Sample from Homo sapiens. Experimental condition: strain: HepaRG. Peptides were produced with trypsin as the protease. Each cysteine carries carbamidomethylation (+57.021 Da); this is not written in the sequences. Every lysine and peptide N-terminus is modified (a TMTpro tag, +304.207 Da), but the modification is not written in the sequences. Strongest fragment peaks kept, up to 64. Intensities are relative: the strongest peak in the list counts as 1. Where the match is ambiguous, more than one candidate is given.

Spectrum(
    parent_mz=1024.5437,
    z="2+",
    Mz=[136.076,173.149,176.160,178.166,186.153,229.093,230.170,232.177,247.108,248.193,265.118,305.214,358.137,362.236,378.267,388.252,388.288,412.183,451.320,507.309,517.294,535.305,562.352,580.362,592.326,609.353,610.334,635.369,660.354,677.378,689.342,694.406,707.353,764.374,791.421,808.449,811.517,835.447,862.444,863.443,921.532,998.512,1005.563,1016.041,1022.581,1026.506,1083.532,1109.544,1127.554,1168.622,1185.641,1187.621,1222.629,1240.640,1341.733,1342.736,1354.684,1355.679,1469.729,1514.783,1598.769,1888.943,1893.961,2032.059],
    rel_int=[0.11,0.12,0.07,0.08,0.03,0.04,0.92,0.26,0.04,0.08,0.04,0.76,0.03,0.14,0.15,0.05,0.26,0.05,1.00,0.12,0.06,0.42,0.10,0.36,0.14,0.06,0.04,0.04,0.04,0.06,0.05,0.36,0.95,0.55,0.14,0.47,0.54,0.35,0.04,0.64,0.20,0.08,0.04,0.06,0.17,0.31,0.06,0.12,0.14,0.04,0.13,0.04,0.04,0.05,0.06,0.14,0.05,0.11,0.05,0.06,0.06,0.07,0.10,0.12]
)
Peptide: TEGDGVYTLNNEK - secure, 99%
Chemical formula: C76[13C]14H144N18[15N]4O31 | Theoretical neutral mass: 2047.0719 Da | Precursor error: +0.5 ppm | Bonds covered: 11 of 12 | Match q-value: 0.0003 | From protein: Haptoglobin (HP, P00738) | Protein positions: 119-131 | Organism: Homo sapiens | Order not shown by the fragments: T1-E2
Labelled peaks: y1 = 451.32, b4 = 707.35, whole tag = 305.21, b6 = 863.44, b5 = 764.37, y4 = 808.45, b2 = 535.31, y2 = 580.36, y3 = 694.41, a6 = 835.45, b7 = 1026.51, y5 = 921.53, y6 = 1022.58, a1 = 378.27, y4-NH3 = 791.42, b3 = 592.33, b8 = 1127.55, y7 = 1185.64, b8-H2O = 1109.54, a2 = 507.31, imm(Y) = 136.08, y2-H2O = 562.35, a7 = 998.51, b2-H2O = 517.29, y3-NH3 = 677.38, y9 = 1341.73, b4-H2O = 689.34, b9 = 1240.64, b10 = 1354.68, y7-NH3 = 1168.62, int YT = 265.12, int YT-H2O = 247.11, b9-H2O = 1222.63, int NN = 229.09, int NNE = 358.14